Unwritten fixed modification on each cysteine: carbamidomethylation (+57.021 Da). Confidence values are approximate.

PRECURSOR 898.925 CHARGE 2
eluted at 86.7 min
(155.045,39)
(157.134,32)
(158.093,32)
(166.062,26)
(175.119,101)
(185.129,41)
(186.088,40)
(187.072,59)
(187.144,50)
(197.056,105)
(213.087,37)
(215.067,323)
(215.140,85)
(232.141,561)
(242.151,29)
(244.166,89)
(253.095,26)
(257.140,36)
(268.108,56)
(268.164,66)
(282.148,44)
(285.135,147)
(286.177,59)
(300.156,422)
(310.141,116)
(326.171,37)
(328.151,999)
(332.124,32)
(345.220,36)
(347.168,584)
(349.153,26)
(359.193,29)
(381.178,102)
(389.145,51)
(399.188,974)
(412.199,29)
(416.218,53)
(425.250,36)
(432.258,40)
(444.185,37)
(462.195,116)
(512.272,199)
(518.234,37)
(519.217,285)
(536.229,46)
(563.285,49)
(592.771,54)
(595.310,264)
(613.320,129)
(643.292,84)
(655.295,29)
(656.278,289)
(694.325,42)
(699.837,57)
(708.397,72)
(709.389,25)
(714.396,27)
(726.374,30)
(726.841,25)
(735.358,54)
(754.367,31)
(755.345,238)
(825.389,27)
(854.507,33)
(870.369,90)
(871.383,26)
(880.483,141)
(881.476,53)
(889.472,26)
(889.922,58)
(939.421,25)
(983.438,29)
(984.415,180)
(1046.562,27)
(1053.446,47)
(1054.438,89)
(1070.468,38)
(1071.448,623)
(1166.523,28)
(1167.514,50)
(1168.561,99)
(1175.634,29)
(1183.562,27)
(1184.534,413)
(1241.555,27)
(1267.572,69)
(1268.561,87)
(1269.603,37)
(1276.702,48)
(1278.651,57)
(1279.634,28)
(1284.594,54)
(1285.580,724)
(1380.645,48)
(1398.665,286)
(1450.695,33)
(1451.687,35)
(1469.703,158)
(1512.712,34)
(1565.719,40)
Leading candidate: FHDQTPYTIMFGPDK (fairly high, 90%)
PTMs: none
Elemental formula: C83H117N19O24S
Calculated monoisotopic mass: 1795.8240 Da
Share of listed intensity explained: 14%
Cleavages seen: 7 of 14
Precursor neutral mass: 1795.835 Da
Order not shown by the fragments: D3-T5, P6-I9, P13-K15
Peak identities: 399.19 y4-17 | 285.14 b2 | 1168.56 y10 | 889.92 precursor-18^2 | 416.22 y4 | 563.29 y5 | 1380.65 y12-17 | 694.33 y6 | 257.14 a2 | 1512.71 y13 | 359.19 y3 | 825.39 y14^2 | 871.38 b7-18

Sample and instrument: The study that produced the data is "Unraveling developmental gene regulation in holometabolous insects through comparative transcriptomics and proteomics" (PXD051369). The sample is from Bombyx mori. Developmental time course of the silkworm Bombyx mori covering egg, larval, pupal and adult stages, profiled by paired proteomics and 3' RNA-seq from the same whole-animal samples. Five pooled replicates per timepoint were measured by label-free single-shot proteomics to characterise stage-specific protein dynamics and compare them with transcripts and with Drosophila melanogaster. Digestion of the proteins employed trypsin. The instrument was Orbitrap Exploris 480, and the fragmentation method was HCD.